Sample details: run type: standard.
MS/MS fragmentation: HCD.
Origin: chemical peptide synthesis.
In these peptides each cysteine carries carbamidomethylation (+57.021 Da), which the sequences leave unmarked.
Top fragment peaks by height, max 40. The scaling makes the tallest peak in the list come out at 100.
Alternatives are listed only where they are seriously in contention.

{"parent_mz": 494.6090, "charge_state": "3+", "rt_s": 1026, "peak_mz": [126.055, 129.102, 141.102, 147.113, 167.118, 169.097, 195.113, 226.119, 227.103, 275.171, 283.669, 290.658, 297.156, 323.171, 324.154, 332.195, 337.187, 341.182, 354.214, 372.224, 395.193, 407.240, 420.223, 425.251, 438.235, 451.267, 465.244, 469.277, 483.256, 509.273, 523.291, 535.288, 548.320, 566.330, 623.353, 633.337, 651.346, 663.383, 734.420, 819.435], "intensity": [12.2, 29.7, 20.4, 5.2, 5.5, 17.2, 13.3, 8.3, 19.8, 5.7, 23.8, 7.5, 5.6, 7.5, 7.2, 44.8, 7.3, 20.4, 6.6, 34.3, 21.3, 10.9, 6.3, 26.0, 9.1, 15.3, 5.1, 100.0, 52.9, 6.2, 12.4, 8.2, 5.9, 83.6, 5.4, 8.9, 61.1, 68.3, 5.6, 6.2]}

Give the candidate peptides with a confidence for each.
GAKPEPAPAPPPPGAK, probability 99%

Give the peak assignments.
129.102 is y1-H2O; 147.113 is y1; 167.118 is internal PP-CO; 169.097 is b4-NH3++; 195.113 is internal PP; 226.119 is internal PGA; 227.103 is internal PE; 275.171 is y3; 283.669 is y6++; 290.658 is b6++; 323.171 is internal PPGA; 324.154 is internal PEP; 332.195 is y7++; 337.187 is b4-NH3; 354.214 is b4; 372.224 is y4; 395.193 is internal PEPA; 420.223 is internal PPPGA; 465.244 is b5-H2O; 469.277 is y5; 483.256 is b5; 566.330 is y6; 623.353 is a7; 633.337 is b7-H2O; 651.346 is b7; 663.383 is y7; 734.420 is y8; 819.435 is b9

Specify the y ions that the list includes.
y1, y3, y4, y5, y6, y7 and y8.